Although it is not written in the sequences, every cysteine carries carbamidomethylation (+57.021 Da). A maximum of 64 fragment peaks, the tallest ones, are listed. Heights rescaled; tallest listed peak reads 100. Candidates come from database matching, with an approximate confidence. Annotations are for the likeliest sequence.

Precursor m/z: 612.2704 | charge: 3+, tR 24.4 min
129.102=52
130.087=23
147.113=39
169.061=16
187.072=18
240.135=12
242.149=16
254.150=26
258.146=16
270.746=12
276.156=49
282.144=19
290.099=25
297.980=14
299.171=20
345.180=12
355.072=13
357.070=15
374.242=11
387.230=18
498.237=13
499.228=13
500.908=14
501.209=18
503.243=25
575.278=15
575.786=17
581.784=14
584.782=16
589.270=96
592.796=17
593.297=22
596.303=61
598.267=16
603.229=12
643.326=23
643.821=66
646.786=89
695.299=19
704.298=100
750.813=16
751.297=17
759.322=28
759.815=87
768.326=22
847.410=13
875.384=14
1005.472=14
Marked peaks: y13++ (704.298), y11++ (589.270), y12++ (646.786), y14-NH3++ (759.815), y1-H2O (129.102), y2 (276.156), y1 (147.113), y14-H2O++ (759.322), y9++ (503.243), y1-NH3 (130.087), y14++ (768.326), internal GLQ (299.171), y13-H2O++ (695.299), b3-H2O (282.144), b2 (187.072), b2-H2O (169.061), internal LQ (242.149), y2-H2O (258.146), y9 (1005.472), y7 (847.410)
Peptide call: EGLQDN(deam)GDGTENAKEEK
Certainty: almost certain, 98%
Modifications: deamidation on N6 | Monoisotopic mass: 1833.7864 Da | Cleavages seen: 9 of 16 | Precursor neutral mass: 1833.789 Da | Order taken from the database: E1-G2, G7-D8, G9-T10, E11-E15

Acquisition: In terms of species, the sample is from Mus musculus. Sample conditions: material: primary hepatocytes; genotype: liver-specific Cluh knockout. Enzyme used for proteolysis: trypsin. The measurements used Q Exactive as the mass spectrometer and HCD for fragmentation.